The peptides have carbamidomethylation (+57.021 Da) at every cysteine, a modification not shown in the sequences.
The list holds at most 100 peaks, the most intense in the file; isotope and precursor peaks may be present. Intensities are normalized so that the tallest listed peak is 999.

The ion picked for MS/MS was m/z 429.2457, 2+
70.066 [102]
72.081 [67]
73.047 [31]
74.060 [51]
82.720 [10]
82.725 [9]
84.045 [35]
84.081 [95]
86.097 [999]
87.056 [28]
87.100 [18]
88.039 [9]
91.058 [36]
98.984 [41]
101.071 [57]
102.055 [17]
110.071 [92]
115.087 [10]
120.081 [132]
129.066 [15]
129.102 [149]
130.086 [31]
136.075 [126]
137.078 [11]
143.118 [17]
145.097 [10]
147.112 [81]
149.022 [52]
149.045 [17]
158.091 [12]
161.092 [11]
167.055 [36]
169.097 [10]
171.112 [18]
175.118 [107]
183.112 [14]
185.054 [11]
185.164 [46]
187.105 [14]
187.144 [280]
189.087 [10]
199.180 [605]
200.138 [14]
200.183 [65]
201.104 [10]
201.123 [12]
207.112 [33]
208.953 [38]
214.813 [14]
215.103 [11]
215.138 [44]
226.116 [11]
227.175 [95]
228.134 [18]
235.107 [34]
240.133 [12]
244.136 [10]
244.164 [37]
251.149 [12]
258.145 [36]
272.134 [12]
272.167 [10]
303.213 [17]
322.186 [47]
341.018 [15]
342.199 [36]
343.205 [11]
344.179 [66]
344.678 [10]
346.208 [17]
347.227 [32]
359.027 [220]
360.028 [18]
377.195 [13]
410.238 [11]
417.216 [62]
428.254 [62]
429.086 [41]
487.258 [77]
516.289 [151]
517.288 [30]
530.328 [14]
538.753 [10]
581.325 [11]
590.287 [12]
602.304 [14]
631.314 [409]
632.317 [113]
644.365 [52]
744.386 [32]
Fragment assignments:
86.10,Imm-L/I
199.18,a2
631.31,y5
516.29,y4
632.32,y5 13C
175.12,y1
227.18,b2
72.08,Imm-V
200.18,a2 13C
417.22,y3
101.07,Imm-Q
342.20,b3
84.05,Imm-Q-NH3
744.39,y6
517.29,y4 13C
87.06,Imm-N
228.13,int VQ
87.10,Imm-L/I 13C
200.14,int VQ-CO
187.11,int DV-CO
272.13,y2-NH3
158.09,y1-NH3
215.10,int DV
343.21,b3 13C
88.04,Imm-D
Proposed peptides:
* LIDVQNR - 0.95
Modified residues: none
Theoretical neutral mass: 856.4767 Da
Precursor error: +0.2 ppm
Share of listed intensity explained: 53%
Protein match: GDP-L-fucose synthase (100116222, A0A7M7G2V0)
Position in protein: 145-151
Measured neutral mass: 856.477 Da

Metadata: The sample was prepared from Nasonia vitripennis. Digestion protease: trypsin. The mass spectrometer used for acquisition was Q Exactive HF.